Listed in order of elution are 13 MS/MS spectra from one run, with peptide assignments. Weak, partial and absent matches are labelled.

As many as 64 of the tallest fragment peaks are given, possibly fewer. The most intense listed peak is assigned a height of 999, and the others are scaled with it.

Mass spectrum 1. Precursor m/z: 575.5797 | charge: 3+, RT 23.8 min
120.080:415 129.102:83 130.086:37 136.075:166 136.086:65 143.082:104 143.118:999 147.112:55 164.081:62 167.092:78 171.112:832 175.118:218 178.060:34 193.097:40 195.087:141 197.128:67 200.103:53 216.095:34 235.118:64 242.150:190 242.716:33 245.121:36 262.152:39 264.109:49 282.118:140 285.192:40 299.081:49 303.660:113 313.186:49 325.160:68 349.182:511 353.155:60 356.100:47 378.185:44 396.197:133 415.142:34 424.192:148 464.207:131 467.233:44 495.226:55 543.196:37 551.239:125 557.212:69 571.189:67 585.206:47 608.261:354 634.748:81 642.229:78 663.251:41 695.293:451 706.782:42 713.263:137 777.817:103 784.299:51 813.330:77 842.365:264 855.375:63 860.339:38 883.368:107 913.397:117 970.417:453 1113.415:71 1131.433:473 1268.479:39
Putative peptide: not identified

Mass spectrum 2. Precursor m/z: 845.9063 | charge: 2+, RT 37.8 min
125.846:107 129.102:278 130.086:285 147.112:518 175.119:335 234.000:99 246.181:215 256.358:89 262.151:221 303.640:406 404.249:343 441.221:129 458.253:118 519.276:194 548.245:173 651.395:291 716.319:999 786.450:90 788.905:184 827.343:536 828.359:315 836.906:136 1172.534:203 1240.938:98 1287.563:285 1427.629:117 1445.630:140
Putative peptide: RGPQ[Deamidated]LVC[Carbamidomethyl]TGSDDGTVK - 0.25
Peak labels:
125.846 107 none
129.102 278 y1-H2O
130.086 285 y1-NH3
147.112 518 y1
175.119 335 none
234.000 99 none
246.181 215 y2
256.358 89 none
262.151 221 none
303.640 406 none
404.249 343 y4
441.221 129 none
458.253 118 none
519.276 194 y5
548.245 173 none
651.395 291 none
716.319 999 none
786.450 90 none
788.905 184 none
827.343 536 none
828.359 315 none
836.906 136 p-H2O 2+
1172.534 203 b11
1240.938 98 none
1287.563 285 b12
1427.629 117 b14-H2O
1445.630 140 b14

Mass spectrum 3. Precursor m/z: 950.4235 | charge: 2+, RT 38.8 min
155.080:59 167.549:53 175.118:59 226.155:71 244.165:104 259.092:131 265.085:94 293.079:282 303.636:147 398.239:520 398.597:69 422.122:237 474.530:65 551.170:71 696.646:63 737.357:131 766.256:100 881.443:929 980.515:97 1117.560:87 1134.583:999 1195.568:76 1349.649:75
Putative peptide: M[Dioxidation]EEESGAPGVPSGNGAPGPK - 0.40
Peak labels:
155.080 59 internal PG
167.549 53 none
175.118 59 none
226.155 71 y2-H2O
244.165 104 y2
259.092 131 internal EE
265.085 94 a2
293.079 282 b2
303.636 147 none
398.239 520 y4
398.597 69 none
422.122 237 b3
474.530 65 none
551.170 71 b4
696.646 63 none
737.357 131 none
766.256 100 b7
881.443 929 y10
980.515 97 y11
1117.560 87 y13-NH3
1134.583 999 y13
1195.568 76 none
1349.649 75 none

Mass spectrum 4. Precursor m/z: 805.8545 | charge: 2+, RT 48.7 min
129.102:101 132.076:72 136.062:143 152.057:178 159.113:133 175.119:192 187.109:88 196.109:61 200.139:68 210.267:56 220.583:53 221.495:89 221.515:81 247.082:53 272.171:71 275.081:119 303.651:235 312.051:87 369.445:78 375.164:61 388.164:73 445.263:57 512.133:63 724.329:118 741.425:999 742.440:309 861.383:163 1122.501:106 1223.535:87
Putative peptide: NC[Carbamidomethyl]LTNFHGM[Dioxidation]DLTR - 0.85
Chemical formula: C65H103N21O23S2
Share of listed intensity explained: 23%
Peak labels:
129.102 101 none
132.076 72 none
136.062 143 none
152.057 178 none
159.113 133 none
175.119 192 y1
187.109 88 none
196.109 61 none
200.139 68 none
210.267 56 none
220.583 53 none
221.495 89 none
221.515 81 none
247.082 53 a2
272.171 71 none
275.081 119 b2
303.651 235 none
312.051 87 none
369.445 78 none
375.164 61 none
388.164 73 b3
445.263 57 none
512.133 63 none
724.329 118 y6
741.425 999 none
742.440 309 none
861.383 163 y7
1122.501 106 y9
1223.535 87 y10

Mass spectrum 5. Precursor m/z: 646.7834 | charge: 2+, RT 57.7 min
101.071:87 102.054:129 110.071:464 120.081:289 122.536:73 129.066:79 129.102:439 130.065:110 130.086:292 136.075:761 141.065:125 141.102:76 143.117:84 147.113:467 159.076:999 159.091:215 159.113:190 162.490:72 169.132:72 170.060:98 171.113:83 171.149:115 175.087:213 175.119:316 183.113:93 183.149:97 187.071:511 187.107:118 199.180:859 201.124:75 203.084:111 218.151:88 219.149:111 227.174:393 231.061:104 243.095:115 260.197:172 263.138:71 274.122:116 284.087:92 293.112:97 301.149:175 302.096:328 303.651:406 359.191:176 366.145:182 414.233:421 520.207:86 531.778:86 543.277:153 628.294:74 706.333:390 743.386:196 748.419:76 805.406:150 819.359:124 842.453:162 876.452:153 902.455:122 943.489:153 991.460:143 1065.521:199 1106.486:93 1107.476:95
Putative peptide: DADDAVYELD[Dehydrated]GK - 0.90
Chemical formula: C55H81N13O23
Share of listed intensity explained: 44%
Peak labels:
101.071 87 none
102.054 129 Imm-E
110.071 464 none
120.081 289 none
122.536 73 none
129.066 79 none
129.102 439 y1-H2O
130.065 110 none
130.086 292 y1-NH3
136.075 761 Imm-Y
141.065 125 none
141.102 76 none
143.117 84 none
147.113 467 y1
159.076 999 a2
159.091 215 none
159.113 190 none
162.490 72 none
169.132 72 none
170.060 98 none
171.113 83 none
171.149 115 none
175.087 213 none
175.119 316 none
183.113 93 none
183.149 97 none
187.071 511 b2
187.107 118 y2-NH3
199.180 859 none
201.124 75 none
203.084 111 none
218.151 88 none
219.149 111 none
227.174 393 none
231.061 104 none
243.095 115 none
260.197 172 none
263.138 71 none
274.122 116 none
284.087 92 b3-H2O
293.112 97 none
301.149 175 y3
302.096 328 b3
303.651 406 none
359.191 176 none
366.145 182 none
414.233 421 y4
520.207 86 none
531.778 86 none
543.277 153 y5
628.294 74 none
706.333 390 y6
743.386 196 none
748.419 76 none
805.406 150 y7
819.359 124 none
842.453 162 none
876.452 153 y8
902.455 122 none
943.489 153 none
991.460 143 y9
1065.521 199 none
1106.486 93 y10
1107.476 95 none

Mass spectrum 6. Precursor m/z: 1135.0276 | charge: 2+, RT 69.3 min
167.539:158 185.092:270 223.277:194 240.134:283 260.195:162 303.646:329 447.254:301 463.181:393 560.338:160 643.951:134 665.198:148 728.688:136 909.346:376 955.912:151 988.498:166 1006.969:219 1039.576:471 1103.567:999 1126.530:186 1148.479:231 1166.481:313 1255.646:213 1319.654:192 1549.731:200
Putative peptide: EKPSYDTETDPSEGLM[Oxidation]NVLK - 0.40
Peak labels:
167.539 158 none
185.092 270 internal PS
223.277 194 none
240.134 283 b2-H2O
260.195 162 y2
303.646 329 none
447.254 301 none
463.181 393 internal PSYD
560.338 160 none
643.951 134 none
665.198 148 none
728.688 136 none
909.346 376 none
955.912 151 b17 2+
988.498 166 y9-H2O
1006.969 219 none
1039.576 471 y10-CH4SO
1103.567 999 y10
1126.530 186 p-NH3 2+
1148.479 231 b10-H2O
1166.481 313 b10
1255.646 213 y12-CH4SO
1319.654 192 y12
1549.731 200 y14

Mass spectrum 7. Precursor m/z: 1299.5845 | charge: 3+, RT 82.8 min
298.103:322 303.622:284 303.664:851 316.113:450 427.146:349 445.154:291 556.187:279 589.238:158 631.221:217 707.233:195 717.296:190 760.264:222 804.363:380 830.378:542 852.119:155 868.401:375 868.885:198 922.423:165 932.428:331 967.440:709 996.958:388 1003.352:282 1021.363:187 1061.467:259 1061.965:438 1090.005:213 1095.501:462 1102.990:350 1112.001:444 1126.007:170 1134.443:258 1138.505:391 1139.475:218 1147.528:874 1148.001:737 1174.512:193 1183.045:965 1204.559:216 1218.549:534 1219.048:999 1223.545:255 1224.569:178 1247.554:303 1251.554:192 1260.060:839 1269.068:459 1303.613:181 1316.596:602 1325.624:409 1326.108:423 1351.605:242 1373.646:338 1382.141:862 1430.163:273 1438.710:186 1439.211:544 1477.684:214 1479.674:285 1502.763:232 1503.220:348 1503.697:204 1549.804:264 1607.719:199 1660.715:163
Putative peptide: RAAC[Carbamidomethyl]EQ[Deamidated]LHQQQQQQQEETAAATLLLQGEEEGEED - 0.55
Peak labels:
298.103 322 internal GEE-H2O
303.622 284 none
303.664 851 none
316.113 450 internal GEE
427.146 349 none
445.154 291 internal GEEE
556.187 279 none
589.238 158 none
631.221 217 none
707.233 195 y6
717.296 190 b6
760.264 222 none
804.363 380 b13 2+
830.378 542 b7
852.119 155 none
868.401 375 b14 2+
868.885 198 none
922.423 165 none
932.428 331 b15 2+
967.440 709 b8
996.958 388 b16 2+
1003.352 282 y9-H2O
1021.363 187 y9
1061.467 259 b17 2+
1061.965 438 b17 2+ isotope
1090.005 213 none
1095.501 462 b9
1102.990 350 b18-H2O 2+
1112.001 444 b18 2+
1126.007 170 none
1134.443 258 y10
1138.505 391 b19-H2O 2+
1139.475 218 none
1147.528 874 b19 2+
1148.001 737 none
1174.512 193 b20-NH3 2+
1183.045 965 b20 2+
1204.559 216 none
1218.549 534 b21 2+
1219.048 999 b21 2+ isotope
1223.545 255 b10
1224.569 178 none
1247.554 303 y33 3+
1251.554 192 none
1260.060 839 b22-H2O 2+
1269.068 459 b22 2+
1303.613 181 none
1316.596 602 b23-H2O 2+
1325.624 409 b23 2+
1326.108 423 none
1351.605 242 b11
1373.646 338 b24-NH3 2+
1382.141 862 b24 2+
1430.163 273 b25-NH3 2+
1438.710 186 b25 2+
1439.211 544 b25 2+ isotope
1477.684 214 none
1479.674 285 b12
1502.763 232 none
1503.220 348 none
1503.697 204 none
1549.804 264 none
1607.719 199 b13
1660.715 163 none

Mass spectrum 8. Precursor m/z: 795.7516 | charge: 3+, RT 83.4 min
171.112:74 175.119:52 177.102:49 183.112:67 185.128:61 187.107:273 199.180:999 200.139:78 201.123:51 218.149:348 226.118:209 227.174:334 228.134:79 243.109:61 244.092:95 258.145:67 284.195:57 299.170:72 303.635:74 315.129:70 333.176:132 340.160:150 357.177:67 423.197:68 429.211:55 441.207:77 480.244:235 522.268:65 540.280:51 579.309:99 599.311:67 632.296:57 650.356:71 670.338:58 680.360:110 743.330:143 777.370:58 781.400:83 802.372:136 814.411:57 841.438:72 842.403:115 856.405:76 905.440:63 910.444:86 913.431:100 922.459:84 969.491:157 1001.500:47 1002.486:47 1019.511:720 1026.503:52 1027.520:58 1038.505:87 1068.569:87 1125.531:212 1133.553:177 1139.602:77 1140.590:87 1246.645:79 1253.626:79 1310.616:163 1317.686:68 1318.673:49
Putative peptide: LIGDAAK[Carboxymethyl]NQVALNPQNTVFDAK - 0.65
Peak labels:
171.112 74 internal IG
175.119 52 none
177.102 49 none
183.112 67 none
185.128 61 internal AL
187.107 273 none
199.180 999 a2
200.139 78 y2-H2O
201.123 51 y2-NH3
218.149 348 y2
226.118 209 internal PQ
227.174 334 b2
228.134 79 internal QV
243.109 61 internal NQ
244.092 95 internal GDA
258.145 67 internal AK[Carboxymethyl]
284.195 57 b3
299.170 72 internal QVA
303.635 74 none
315.129 70 internal GDAA
333.176 132 y3
340.160 150 internal NPQ
357.177 67 internal IGDA
423.197 68 none
429.211 55 internal K[Carboxymethyl]NQ
441.207 77 internal PQNT
480.244 235 y4
522.268 65 none
540.280 51 none
579.309 99 y5
599.311 67 none
632.296 57 none
650.356 71 none
670.338 58 none
680.360 110 y6
743.330 143 none
777.370 58 y7-NH3
781.400 83 none
802.372 136 none
814.411 57 none
841.438 72 b8
842.403 115 none
856.405 76 none
905.440 63 y8-NH3
910.444 86 none
913.431 100 none
922.459 84 y8
969.491 157 b9
1001.500 47 y9-H2O
1002.486 47 y9-NH3
1019.511 720 y9
1026.503 52 none
1027.520 58 none
1038.505 87 none
1068.569 87 b10
1125.531 212 none
1133.553 177 y10
1139.602 77 b11
1140.590 87 none
1246.645 79 y11
1253.626 79 none
1310.616 163 none
1317.686 68 y12
1318.673 49 none

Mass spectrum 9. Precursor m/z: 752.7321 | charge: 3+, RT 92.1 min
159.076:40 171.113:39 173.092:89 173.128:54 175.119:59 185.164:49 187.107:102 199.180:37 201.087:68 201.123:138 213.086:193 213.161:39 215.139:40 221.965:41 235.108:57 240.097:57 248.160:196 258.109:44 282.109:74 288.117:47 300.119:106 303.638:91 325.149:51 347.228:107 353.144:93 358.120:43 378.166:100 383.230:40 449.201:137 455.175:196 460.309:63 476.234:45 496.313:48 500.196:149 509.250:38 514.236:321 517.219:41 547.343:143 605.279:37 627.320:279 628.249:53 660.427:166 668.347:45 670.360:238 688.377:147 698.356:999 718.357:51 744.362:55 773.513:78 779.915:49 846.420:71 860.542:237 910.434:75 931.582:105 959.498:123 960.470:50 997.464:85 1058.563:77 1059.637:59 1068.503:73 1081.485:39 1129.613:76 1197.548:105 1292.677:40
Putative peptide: RNQDLAPN[Deamidated]SAEQASILSLVTK - 0.98
Chemical formula: C95H162N28O35
Share of listed intensity explained: 69%
Peak labels:
159.076 40 internal SA
171.113 39 none
173.092 89 internal AE-CO
173.128 54 internal SI-CO
175.119 59 none
185.164 49 internal LV-CO
187.107 102 none
199.180 37 none
201.087 68 internal AE
201.123 138 internal SI
213.086 193 internal PN[Deamidated]
213.161 39 internal LV
215.139 40 none
221.965 41 none
235.108 57 none
240.097 57 internal EQ-H2O
248.160 196 y2
258.109 44 internal EQ
282.109 74 internal PN[Deamidated]S-H2O
288.117 47 internal SAE
300.119 106 internal PN[Deamidated]S
303.638 91 none
325.149 51 none
347.228 107 y3
353.144 93 none
358.120 43 none
378.166 100 none
383.230 40 none
449.201 137 none
455.175 196 none
460.309 63 y4
476.234 45 none
496.313 48 none
500.196 149 internal PN[Deamidated]SAE
509.250 38 none
514.236 321 b4
517.219 41 none
547.343 143 y5
605.279 37 none
627.320 279 b5
628.249 53 none
660.427 166 y6
668.347 45 none
670.360 238 a6
688.377 147 none
698.356 999 b6
718.357 51 none
744.362 55 none
773.513 78 y7
779.915 49 y15 2+
846.420 71 b16-H2O 2+
860.542 237 y8
910.434 75 b8
931.582 105 y9
959.498 123 none
960.470 50 none
997.464 85 b9
1058.563 77 none
1059.637 59 y10
1068.503 73 b10
1081.485 39 none
1129.613 76 none
1197.548 105 b11
1292.677 40 none

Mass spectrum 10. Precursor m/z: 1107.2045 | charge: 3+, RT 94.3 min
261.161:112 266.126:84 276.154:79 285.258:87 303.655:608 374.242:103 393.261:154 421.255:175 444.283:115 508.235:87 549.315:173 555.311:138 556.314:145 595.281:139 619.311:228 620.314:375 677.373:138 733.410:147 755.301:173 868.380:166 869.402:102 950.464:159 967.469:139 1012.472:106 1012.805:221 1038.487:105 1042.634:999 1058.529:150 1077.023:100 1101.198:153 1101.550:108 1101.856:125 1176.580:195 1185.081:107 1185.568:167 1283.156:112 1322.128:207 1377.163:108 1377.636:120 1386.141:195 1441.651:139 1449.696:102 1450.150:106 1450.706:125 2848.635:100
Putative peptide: LGLHQQGSEPSYLDRTEQLQ[Deamidated]AVLC[Carbamidomethyl]STMEK - 0.45 or LGLHQQGSEPSYLDRTEQLQAVLC[Carbamidomethyl]STMEK as its M+1 isotope - 0.40 or LGLHQQGSEPSYLDRTEQ[Deamidated]LQAVLC[Carbamidomethyl]STMEK - 0.05
Peak labels (first sequence):
261.161 112 none
266.126 84 internal HQ
276.154 79 y2
285.258 87 none
303.655 608 none
374.242 103 none
393.261 154 a4
421.255 175 b4
444.283 115 none
508.235 87 y4
549.315 173 b5
555.311 138 none
556.314 145 none
595.281 139 y5
619.311 228 none
620.314 375 none
677.373 138 b6
733.410 147 none
755.301 173 y6
868.380 166 y7
869.402 102 none
950.464 159 b9
967.469 139 y8
1012.472 106 none
1012.805 221 y26 3+
1038.487 105 y9
1042.634 999 none
1058.529 150 none
1077.023 100 b19 2+
1101.198 153 p-H2O 3+
1101.550 108 none
1101.856 125 none
1176.580 195 y20-H2O 2+
1185.081 107 none
1185.568 167 y20 2+
1283.156 112 b23 2+
1322.128 207 y23 2+
1377.163 108 y24-H2O 2+
1377.636 120 y24-NH3 2+
1386.141 195 y24 2+
1441.651 139 y25-NH3 2+
1449.696 102 none
1450.150 106 y25 2+
1450.706 125 none
2848.635 100 none

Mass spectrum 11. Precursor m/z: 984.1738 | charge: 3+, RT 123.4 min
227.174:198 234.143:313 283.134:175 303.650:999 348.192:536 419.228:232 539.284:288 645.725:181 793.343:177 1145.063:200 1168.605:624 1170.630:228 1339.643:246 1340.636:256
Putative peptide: EISC[Carbamidomethyl]IKDLQHDNIVTLFDIIYANSK as its M+1 isotope - 0.60
Peak labels:
227.174 198 none
234.143 313 y2
283.134 175 y5-NH3 2+
303.650 999 none
348.192 536 y3
419.228 232 y4
539.284 288 none
645.725 181 none
793.343 177 none
1145.063 200 none
1168.605 624 none
1170.630 228 none
1339.643 246 b11
1340.636 256 b11 isotope

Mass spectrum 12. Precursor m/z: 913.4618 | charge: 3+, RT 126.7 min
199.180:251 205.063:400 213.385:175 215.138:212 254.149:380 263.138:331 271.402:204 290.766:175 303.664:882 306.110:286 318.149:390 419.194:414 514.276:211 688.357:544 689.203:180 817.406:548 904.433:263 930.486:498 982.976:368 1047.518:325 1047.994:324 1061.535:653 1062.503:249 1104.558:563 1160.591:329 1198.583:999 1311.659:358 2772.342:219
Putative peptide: ITGM[Oxidation]LLEID[Dehydrated]NSELLHMLESPESLR - 0.30 or ITGM[Oxidation]LLEIDNS[Dehydrated]ELLHMLESPESLR - 0.05
Peak labels (first sequence):
199.180 251 none
205.063 400 internal GM[Oxidation]
213.385 175 none
215.138 212 b2
254.149 380 b3-H2O
263.138 331 none
271.402 204 none
290.766 175 none
303.664 882 none
306.110 286 internal TGM[Oxidation]
318.149 390 internal GM[Oxidation]L
419.194 414 b4
514.276 211 b5-H2O
688.357 544 y6
689.203 180 none
817.406 548 y7
904.433 263 none
930.486 498 y8
982.976 368 y17 2+
1047.518 325 y18 2+
1047.994 324 none
1061.535 653 y9
1062.503 249 none
1104.558 563 none
1160.591 329 y20 2+
1198.583 999 y10
1311.659 358 y11
2772.342 219 none

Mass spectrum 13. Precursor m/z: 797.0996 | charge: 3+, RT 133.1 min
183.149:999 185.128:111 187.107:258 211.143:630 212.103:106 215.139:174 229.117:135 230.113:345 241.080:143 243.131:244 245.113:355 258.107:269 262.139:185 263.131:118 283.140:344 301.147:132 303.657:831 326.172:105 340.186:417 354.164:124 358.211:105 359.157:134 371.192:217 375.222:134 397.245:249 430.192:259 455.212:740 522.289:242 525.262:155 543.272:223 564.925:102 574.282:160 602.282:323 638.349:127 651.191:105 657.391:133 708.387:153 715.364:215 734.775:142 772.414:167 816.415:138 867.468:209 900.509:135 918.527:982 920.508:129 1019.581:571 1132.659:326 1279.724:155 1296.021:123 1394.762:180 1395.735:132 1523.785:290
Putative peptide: ATQELIPIEDFITPLK[Carboxymethyl]FLDK - 0.75
Peak labels:
183.149 999 none
185.128 111 none
187.107 258 none
211.143 630 none
212.103 106 none
215.139 174 none
229.117 135 none
230.113 345 none
241.080 143 none
243.131 244 none
245.113 355 y2-NH3
258.107 269 none
262.139 185 y2
263.131 118 none
283.140 344 b3-H2O
301.147 132 b3
303.657 831 none
326.172 105 none
340.186 417 internal PIE
354.164 124 none
358.211 105 none
359.157 134 internal TQE
371.192 217 internal QEL
375.222 134 y3
397.245 249 internal PLK[Carboxymethyl]
430.192 259 b4
455.212 740 internal PIED
522.289 242 y4
525.262 155 b5-H2O
543.272 223 b5
564.925 102 none
574.282 160 none
602.282 323 internal PIEDF
638.349 127 b6-H2O
651.191 105 none
657.391 133 internal PLK[Carboxymethyl]FL
708.387 153 y5
715.364 215 internal PIEDFI
734.775 142 none
772.414 167 none
816.415 138 none
867.468 209 y14 2+
900.509 135 y7-H2O
918.527 982 y7
920.508 129 none
1019.581 571 y8
1132.659 326 y9
1279.724 155 y10
1296.021 123 none
1394.762 180 y11
1395.735 132 none
1523.785 290 y12

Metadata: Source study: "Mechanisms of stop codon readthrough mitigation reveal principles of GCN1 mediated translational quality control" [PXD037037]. The study covers Caenorhabditis elegans and Homo sapiens. Protein digestion was performed with trypsin. Instrument = Q Exactive HF; fragmentation = HCD.